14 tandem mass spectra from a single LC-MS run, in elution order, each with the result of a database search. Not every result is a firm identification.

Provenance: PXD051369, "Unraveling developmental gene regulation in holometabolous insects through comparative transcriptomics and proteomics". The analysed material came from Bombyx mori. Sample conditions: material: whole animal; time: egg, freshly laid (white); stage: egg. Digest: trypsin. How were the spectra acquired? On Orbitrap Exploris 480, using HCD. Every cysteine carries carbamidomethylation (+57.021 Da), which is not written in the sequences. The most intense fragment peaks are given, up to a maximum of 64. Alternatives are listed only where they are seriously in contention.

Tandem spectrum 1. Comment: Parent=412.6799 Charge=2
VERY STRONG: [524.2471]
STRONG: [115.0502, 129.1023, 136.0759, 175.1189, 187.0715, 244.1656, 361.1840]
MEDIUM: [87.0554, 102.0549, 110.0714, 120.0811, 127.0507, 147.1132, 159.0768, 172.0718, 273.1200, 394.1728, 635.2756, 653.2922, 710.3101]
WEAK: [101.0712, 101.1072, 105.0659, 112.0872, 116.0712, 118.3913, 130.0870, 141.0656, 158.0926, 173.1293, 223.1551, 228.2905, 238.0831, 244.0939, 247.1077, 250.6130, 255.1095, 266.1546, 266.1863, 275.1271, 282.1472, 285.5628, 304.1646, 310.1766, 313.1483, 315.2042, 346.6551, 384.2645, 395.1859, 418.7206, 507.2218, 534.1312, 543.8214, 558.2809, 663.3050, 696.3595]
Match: GGGEYGER
Estimated confidence: 0.95
Calculated mass: 823.3460 Da | Intensity explained: 59% | Order not fixed by the main ion series: none
Peaks accounted for:
m/z 524.2471: y4
m/z 361.1840: y3
m/z 136.0759: imm. Y
m/z 175.1189: y1
m/z 115.0502: b2
m/z 187.0715: internal GE
m/z 102.0549: imm. E
m/z 710.3101: y6
m/z 87.0554: a2
m/z 172.0718: b3
m/z 159.0768: internal GE-CO
m/z 653.2922: y5
m/z 635.2756: y5-H2O
m/z 244.0939: internal GGE
m/z 112.0872: imm. R-NH3
m/z 304.1646: y2
m/z 346.6551: y6-H2O++
m/z 507.2218: y4-NH3
m/z 158.0926: y1-NH3

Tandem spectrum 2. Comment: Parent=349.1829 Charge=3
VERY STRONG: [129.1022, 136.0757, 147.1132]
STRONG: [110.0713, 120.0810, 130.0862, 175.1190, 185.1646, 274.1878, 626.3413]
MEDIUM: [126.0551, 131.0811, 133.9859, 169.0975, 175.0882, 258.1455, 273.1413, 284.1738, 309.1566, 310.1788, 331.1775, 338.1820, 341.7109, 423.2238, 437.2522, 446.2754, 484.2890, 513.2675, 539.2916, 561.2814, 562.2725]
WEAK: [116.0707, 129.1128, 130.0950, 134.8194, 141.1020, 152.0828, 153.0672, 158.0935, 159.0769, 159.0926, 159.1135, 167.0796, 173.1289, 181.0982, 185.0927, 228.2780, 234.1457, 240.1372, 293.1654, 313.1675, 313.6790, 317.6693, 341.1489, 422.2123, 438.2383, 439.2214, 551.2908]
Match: unknown

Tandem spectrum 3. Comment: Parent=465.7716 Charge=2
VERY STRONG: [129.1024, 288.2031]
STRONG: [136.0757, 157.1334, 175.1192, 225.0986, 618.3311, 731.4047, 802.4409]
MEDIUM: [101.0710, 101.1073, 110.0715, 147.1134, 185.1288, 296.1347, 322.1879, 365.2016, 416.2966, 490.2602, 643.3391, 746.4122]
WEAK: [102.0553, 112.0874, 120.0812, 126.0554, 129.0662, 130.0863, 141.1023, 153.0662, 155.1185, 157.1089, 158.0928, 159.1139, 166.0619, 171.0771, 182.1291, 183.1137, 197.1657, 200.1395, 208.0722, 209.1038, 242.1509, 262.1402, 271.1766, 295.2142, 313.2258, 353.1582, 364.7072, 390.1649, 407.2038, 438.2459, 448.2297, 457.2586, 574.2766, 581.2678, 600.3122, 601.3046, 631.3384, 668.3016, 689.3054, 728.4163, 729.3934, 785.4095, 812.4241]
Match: KAEGEKIR
Estimated confidence: 0.85
Calculated mass: 929.5294 Da | Intensity explained: 35% | Order not fixed by the main ion series: E3-E5
Peaks accounted for:
m/z 288.2031: y2
m/z 802.4409: y7
m/z 731.4047: y6
m/z 175.1192: y1
m/z 416.2966: y3
m/z 643.3391: b6
m/z 101.1073: a1
m/z 102.0553: imm. E
m/z 183.1137: b2-NH3
m/z 158.0928: y1-NH3
m/z 200.1395: b2
m/z 112.0874: imm. R-NH3
m/z 182.1291: b2-H2O
m/z 457.2586: prec-NH3++
m/z 785.4095: y7-NH3
m/z 271.1766: y2-NH3
m/z 157.1089: y1-H2O

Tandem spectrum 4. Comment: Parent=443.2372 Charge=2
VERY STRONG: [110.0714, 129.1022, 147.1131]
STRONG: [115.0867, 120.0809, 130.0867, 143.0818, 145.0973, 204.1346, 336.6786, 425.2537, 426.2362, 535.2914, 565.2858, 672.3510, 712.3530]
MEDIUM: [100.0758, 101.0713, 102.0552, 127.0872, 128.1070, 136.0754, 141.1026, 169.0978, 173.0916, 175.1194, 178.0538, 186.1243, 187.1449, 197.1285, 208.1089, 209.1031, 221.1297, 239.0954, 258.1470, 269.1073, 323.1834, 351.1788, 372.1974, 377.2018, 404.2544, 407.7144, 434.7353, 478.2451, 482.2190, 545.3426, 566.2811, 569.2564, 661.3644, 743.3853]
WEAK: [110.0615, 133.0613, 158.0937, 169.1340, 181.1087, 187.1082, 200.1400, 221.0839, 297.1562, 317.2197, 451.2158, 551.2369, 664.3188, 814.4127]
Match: AAAHMSLGK
Estimated confidence: 0.90
Calculated mass: 884.4538 Da | Intensity explained: 55% | Order not fixed by the main ion series: none
Peaks accounted for:
m/z 129.1022: y1-H2O
m/z 110.0714: imm. H
m/z 147.1131: y1
m/z 143.0818: b2
m/z 115.0867: a2
m/z 130.0867: y1-NH3
m/z 336.6786: y6++
m/z 204.1346: y2
m/z 535.2914: y5
m/z 672.3510: y6
m/z 372.1974: y7++
m/z 404.2544: y4
m/z 186.1243: a3
m/z 743.3853: y7
m/z 407.7144: y8++
m/z 209.1031: internal AH
m/z 351.1788: b4
m/z 258.1470: internal SLG
m/z 323.1834: a4
m/z 569.2564: b6
m/z 482.2190: b5
m/z 269.1073: internal HM
m/z 187.1082: y2-NH3
m/z 181.1087: internal AH-CO
m/z 664.3188: b7-H2O
m/z 317.2197: y3
m/z 551.2369: b6-H2O

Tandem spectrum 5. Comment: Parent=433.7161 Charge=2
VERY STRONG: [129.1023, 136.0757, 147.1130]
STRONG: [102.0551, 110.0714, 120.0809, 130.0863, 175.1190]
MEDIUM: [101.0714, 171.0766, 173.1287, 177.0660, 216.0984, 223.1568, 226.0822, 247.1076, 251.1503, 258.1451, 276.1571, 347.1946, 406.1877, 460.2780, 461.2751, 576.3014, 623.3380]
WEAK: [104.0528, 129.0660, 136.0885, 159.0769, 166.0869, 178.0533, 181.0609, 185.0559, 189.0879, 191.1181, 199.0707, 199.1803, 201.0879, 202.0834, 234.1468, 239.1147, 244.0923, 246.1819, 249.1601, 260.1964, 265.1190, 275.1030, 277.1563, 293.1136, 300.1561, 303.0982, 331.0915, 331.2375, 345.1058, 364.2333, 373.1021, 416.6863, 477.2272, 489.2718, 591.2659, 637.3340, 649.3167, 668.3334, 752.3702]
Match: NEYLAEK
Estimated confidence: 0.95
Calculated mass: 865.4181 Da | Intensity explained: 46% | Order not fixed by the main ion series: none
Peaks accounted for:
m/z 129.1023: y1-H2O
m/z 136.0757: imm. Y
m/z 147.1130: y1
m/z 130.0863: y1-NH3
m/z 102.0551: imm. E
m/z 347.1946: y3
m/z 460.2780: y4
m/z 216.0984: a2
m/z 258.1451: y2-H2O
m/z 276.1571: y2
m/z 623.3380: y5
m/z 226.0822: b2-H2O
m/z 244.0923: b2
m/z 752.3702: y6
m/z 591.2659: b5

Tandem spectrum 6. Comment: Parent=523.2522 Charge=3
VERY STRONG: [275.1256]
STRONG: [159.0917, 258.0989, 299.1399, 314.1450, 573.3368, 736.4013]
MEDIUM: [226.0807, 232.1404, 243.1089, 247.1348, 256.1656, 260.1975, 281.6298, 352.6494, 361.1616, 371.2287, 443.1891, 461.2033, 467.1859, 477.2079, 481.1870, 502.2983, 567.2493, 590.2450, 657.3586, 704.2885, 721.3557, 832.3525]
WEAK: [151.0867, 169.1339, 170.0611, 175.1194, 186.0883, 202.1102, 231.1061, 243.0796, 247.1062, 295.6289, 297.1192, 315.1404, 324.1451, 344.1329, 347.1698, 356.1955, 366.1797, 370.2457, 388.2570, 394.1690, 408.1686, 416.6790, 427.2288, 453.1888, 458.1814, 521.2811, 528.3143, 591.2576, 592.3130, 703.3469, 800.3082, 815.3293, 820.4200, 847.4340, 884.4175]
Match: HHWENQYANQIK
Estimated confidence: 0.99
Calculated mass: 1566.7328 Da | Intensity explained: 60% | Order not fixed by the main ion series: I11-K12
Peaks accounted for:
m/z 275.1256: b2
m/z 573.3368: y5
m/z 314.1450: internal ANQ
m/z 159.0917: imm. W
m/z 736.4013: y6
m/z 243.1089: internal NQ
m/z 502.2983: y4
m/z 352.6494: b5++
m/z 461.2033: b3
m/z 704.2885: b5
m/z 832.3525: b6
m/z 260.1975: y2
m/z 590.2450: b4
m/z 371.2287: y3-NH3
m/z 477.2079: internal NQYA
m/z 186.0883: internal AN
m/z 344.1329: b5-NH3++
m/z 847.4340: y7-NH3
m/z 295.6289: b4++
m/z 408.1686: b6-NH3++
m/z 231.1061: b3++
m/z 815.3293: b6-NH3
m/z 416.6790: b6++
m/z 388.2570: y3
m/z 370.2457: y3-H2O
m/z 427.2288: internal ANQI
m/z 356.1955: internal NQI
m/z 453.1888: internal HWE
m/z 324.1451: internal HW

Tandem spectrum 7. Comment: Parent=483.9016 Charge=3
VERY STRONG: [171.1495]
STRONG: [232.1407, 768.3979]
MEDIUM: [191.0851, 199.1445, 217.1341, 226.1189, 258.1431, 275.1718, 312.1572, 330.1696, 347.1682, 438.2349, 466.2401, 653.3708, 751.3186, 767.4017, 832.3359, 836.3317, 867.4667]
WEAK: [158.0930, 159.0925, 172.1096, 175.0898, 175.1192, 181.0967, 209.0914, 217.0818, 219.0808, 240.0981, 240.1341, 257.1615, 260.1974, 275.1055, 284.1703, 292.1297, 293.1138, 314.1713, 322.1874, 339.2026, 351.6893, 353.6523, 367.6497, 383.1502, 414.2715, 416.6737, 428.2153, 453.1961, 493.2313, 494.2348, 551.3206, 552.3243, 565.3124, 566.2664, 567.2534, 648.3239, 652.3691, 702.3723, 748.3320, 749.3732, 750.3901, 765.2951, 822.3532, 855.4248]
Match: RPPDVHMSYGYK
Estimated confidence: 0.90
Calculated mass: 1448.6871 Da | Intensity explained: 4% | Order not fixed by the main ion series: R1-D4, M7-K12
Peaks accounted for:
m/z 466.2401: b4
m/z 565.3124: b5
m/z 351.6893: b6++
m/z 748.3320: y6
m/z 702.3723: b6

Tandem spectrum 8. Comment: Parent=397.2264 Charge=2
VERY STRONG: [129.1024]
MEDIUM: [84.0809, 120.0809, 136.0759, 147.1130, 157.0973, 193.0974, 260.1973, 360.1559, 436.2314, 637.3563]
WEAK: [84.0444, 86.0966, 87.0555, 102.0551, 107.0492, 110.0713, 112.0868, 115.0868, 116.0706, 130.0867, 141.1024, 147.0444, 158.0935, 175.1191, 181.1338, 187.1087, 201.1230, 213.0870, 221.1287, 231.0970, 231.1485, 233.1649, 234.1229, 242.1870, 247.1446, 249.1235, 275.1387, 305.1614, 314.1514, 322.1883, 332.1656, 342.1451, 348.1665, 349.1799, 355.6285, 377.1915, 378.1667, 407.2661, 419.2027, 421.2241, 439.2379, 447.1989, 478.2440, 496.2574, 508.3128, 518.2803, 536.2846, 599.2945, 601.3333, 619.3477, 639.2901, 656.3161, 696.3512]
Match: GVETFLK
Estimated confidence: 0.90
Calculated mass: 792.4382 Da | Intensity explained: 67% | Order not fixed by the main ion series: G1-V2
Peaks accounted for:
m/z 129.1024: a2
m/z 120.0809: imm. F
m/z 637.3563: y5
m/z 84.0809: imm. K-NH3
m/z 157.0973: b2
m/z 260.1973: y2
m/z 147.1130: y1
m/z 360.1559: internal ETF-H2O
m/z 86.0966: imm. L/I
m/z 619.3477: y5-H2O
m/z 508.3128: y4
m/z 213.0870: internal ET-H2O
m/z 130.0867: y1-NH3
m/z 378.1667: internal ETF
m/z 407.2661: y3
m/z 249.1235: internal TF
m/z 102.0551: imm. E
m/z 231.0970: internal ET
m/z 221.1287: internal TF-CO
m/z 242.1870: y2-H2O
m/z 84.0444: imm. E-H2O

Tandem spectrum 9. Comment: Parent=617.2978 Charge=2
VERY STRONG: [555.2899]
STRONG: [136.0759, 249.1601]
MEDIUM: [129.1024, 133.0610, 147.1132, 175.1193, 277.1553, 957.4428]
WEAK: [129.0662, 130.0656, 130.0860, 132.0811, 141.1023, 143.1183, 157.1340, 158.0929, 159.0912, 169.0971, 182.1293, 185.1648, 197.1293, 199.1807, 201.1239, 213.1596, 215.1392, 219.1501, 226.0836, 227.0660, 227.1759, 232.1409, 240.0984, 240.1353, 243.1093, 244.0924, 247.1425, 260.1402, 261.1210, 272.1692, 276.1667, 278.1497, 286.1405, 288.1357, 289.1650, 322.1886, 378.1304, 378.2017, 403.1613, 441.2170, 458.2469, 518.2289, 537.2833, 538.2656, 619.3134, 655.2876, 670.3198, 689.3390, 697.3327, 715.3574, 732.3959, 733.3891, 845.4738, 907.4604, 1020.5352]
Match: YITWDPPGER
Estimated confidence: 0.65
Peaks accounted for:
m/z 555.2899: y5
m/z 136.0759: imm. Y
m/z 249.1601: a2
m/z 175.1193: y1
m/z 957.4428: y8
m/z 277.1553: b2
m/z 159.0912: imm. W
m/z 260.1402: internal TW-CO
m/z 288.1357: internal TW
m/z 278.1497: y5++
m/z 538.2656: y5-NH3
m/z 537.2833: y5-H2O
m/z 403.1613: internal TWD
m/z 670.3198: y6
m/z 378.2017: b3
m/z 215.1392: internal IT
m/z 158.0929: y1-NH3
m/z 197.1293: internal IT-H2O

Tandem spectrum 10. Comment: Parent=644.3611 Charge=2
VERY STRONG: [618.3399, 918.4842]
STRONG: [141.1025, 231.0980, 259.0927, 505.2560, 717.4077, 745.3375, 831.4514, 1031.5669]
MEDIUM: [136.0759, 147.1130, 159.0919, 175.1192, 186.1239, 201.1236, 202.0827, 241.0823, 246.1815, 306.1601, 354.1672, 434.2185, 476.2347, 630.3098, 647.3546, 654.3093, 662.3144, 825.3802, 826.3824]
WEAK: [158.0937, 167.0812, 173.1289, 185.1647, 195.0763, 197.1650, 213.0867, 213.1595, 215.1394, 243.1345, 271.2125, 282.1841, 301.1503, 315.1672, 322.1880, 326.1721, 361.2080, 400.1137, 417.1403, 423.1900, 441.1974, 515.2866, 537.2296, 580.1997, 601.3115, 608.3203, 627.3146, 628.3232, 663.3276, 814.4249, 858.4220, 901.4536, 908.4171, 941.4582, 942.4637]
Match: no peptide assigned

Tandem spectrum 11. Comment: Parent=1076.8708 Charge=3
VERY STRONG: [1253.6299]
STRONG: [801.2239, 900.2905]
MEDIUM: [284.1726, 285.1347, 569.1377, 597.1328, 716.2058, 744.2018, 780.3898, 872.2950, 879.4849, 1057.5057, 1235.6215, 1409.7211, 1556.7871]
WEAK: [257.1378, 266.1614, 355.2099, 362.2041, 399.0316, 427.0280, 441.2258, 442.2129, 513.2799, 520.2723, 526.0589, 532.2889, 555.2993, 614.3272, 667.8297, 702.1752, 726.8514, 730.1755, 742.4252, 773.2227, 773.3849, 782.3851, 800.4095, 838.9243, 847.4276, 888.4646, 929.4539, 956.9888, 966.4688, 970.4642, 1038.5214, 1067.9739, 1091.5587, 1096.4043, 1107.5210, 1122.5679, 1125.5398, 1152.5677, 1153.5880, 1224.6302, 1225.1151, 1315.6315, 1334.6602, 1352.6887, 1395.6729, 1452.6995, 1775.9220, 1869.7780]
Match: none found
Several fragments fit a peptide of similar m/z: FRVEPLHPDQDQTLVHYSVWPYSASQK/3 at m/z 1076.54, with y3 362.2041, y5 520.2723, b4 532.2889, b6 742.4252, y7 780.3898, b7 879.4849, y8 966.4688, b9 1091.5587, y10 1152.5677, y11 1315.6315, y12 1452.6995

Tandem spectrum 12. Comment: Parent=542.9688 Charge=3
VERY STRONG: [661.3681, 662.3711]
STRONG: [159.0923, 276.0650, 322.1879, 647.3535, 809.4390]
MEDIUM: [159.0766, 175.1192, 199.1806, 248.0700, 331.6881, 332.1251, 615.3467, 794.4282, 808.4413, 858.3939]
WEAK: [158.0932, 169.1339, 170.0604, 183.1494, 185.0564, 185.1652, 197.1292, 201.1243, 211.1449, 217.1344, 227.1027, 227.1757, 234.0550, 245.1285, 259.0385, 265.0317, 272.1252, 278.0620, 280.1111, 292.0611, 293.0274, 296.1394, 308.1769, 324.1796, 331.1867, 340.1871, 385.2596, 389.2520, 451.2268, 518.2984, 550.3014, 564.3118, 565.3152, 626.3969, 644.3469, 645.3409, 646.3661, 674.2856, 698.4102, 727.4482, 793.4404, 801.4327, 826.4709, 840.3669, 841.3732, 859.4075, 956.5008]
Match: KLLDVEQWPETLR
Estimated confidence: 0.70
Peaks accounted for:
m/z 809.4390: b7-NH3
m/z 159.0923: imm. W
m/z 615.3467: y5
m/z 175.1192: y1
m/z 518.2984: y4
m/z 308.1769: y5++
m/z 158.0932: y1-NH3
m/z 826.4709: b7
m/z 801.4327: y6
m/z 389.2520: y3
m/z 169.1339: b3-H2O++
m/z 698.4102: b6

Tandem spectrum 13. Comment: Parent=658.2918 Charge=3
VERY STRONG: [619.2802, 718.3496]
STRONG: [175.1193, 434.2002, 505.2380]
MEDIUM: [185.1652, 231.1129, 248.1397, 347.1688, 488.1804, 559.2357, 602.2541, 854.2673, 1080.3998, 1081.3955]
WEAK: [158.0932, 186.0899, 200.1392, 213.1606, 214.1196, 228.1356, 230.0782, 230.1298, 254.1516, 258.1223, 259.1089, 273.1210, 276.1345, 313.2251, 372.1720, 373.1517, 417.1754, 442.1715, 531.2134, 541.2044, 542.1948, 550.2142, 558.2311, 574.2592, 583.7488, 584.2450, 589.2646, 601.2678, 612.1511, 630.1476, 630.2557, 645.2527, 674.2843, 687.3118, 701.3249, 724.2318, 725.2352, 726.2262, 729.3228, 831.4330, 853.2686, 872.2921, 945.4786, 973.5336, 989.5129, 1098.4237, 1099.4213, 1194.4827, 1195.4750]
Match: no peptide assigned

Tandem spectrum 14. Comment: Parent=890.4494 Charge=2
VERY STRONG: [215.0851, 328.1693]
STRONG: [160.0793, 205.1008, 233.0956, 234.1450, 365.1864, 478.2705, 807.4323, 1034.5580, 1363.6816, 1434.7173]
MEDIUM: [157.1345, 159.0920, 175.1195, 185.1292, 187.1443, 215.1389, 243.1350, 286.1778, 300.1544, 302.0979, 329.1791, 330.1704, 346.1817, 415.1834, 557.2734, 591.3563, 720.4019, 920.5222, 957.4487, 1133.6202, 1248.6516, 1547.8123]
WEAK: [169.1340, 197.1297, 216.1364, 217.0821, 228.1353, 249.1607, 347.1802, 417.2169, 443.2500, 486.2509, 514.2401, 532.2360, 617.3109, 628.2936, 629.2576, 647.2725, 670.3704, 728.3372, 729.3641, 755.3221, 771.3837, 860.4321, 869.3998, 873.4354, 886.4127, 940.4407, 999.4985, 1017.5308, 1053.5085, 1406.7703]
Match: MTLADDVNLSELIMSK
Estimated confidence: 0.99
Calculated mass: 1778.8794 Da | Intensity explained: 79% | Order not fixed by the main ion series: M1-T2, S15-K16
Peaks accounted for:
m/z 215.0851: b2-H2O
m/z 328.1693: b3-H2O
m/z 233.0956: b2
m/z 365.1864: y3
m/z 1034.5580: y9
m/z 205.1008: a2
m/z 1363.6816: y12
m/z 807.4323: y7
m/z 1434.7173: y13
m/z 234.1450: y2
m/z 478.2705: y4
m/z 346.1817: b3
m/z 591.3563: y5
m/z 187.1443: internal TL-CO
m/z 920.5222: y8
m/z 1133.6202: y10
m/z 1248.6516: y11
m/z 215.1389: internal TL
m/z 157.1345: internal LA-CO
m/z 185.1292: internal LA
m/z 302.0979: internal ADD
m/z 415.1834: internal LADD
m/z 243.1350: internal EL
m/z 720.4019: y6
m/z 286.1778: internal TLA
m/z 300.1544: internal LAD
m/z 1547.8123: y14
m/z 629.2576: b6-H2O
m/z 197.1297: internal TL-H2O
m/z 347.1802: y3-H2O
m/z 443.2500: internal LSEL
m/z 228.1353: internal NL
m/z 216.1364: y2-H2O
m/z 647.2725: b6
m/z 417.2169: b4
m/z 1017.5308: y9-NH3
m/z 728.3372: b7-H2O
m/z 217.0821: internal SE
m/z 514.2401: b5-H2O